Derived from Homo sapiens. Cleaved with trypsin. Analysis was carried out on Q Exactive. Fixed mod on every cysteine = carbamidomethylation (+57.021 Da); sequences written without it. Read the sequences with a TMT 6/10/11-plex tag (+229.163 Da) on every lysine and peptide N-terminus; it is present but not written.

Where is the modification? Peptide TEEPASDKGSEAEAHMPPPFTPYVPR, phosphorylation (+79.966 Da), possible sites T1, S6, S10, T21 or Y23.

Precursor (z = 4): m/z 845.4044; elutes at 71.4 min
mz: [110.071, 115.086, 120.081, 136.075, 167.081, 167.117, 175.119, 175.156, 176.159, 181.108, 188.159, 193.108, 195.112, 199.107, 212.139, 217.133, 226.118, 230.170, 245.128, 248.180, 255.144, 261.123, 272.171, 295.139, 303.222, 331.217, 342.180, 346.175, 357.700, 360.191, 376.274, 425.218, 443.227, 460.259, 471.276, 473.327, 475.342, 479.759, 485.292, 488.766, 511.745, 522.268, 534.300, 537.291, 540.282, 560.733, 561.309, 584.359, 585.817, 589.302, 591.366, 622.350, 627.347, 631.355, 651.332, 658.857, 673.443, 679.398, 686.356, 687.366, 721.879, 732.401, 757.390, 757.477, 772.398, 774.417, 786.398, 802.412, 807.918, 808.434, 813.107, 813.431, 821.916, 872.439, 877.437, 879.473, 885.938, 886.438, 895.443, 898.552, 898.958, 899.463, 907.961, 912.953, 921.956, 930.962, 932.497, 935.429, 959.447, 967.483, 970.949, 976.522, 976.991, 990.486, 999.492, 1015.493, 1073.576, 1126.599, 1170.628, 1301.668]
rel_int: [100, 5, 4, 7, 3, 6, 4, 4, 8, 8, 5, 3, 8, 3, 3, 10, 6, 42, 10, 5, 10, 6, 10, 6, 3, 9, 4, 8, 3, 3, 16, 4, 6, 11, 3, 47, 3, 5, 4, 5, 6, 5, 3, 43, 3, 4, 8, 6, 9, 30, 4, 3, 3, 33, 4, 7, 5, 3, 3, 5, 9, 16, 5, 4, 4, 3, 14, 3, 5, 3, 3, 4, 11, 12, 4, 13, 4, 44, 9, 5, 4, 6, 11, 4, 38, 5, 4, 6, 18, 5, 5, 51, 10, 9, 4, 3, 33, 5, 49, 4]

It is on S10, making the peptide TEEPASDKGS[+79.9663]EAEAHMPPPFTPYVPR. b8^2+ at 658.857, b9^2+ at 687.366 and b7 at 959.447 can be matched with the modification on S10, but not with it on S6. Putting the modification on S10 matches b2 at 460.259, b3 at 589.302 and b7 at 959.447; putting it on T1 does not. y9^2+ at 537.291, y8 at 976.522 and y10 at 1170.628 can be explained by S10 but not by T21.

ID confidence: secure, 99%
Fragment matches:
mz,ion
110.071,imm(H)
120.081,imm(F)
136.075,imm(Y)
167.117,internal PP-CO
175.119,y1
195.112,internal PP
199.107,internal TP
217.133,internal PF-CO
230.170,whole tag
245.128,internal PF
255.144,y2-NH3
261.123,internal PY
272.171,y2
303.222,a1
331.217,b1
342.180,internal PPF
346.175,internal PFT
357.700,y6-H2O^2+
360.191,internal PYV
443.227,internal PPFT
460.259,b2
479.759,y8-H2O^2+
488.766,y8^2+
534.300,y4
537.291,y9^2+
540.282,internal PPPFT
561.309,a3
585.817,y10^2+
589.302,b3
631.355,y5
651.332,y11^2+
658.857,b8^2+
686.356,b4
687.366,b9^2+
721.879,b10-H3PO4^2+
732.401,y6
757.390,b5
786.398,b11-H3PO4^2+
821.916,b12-H3PO4^2+
879.473,y7
886.438,b13-H3PO4^2+
921.956,b14-H3PO4^2+
935.429,b13^2+
959.447,b7
970.949,b14^2+
976.522,y8
990.486,b15-H3PO4^2+
1073.576,y9
1170.628,y10
1301.668,y11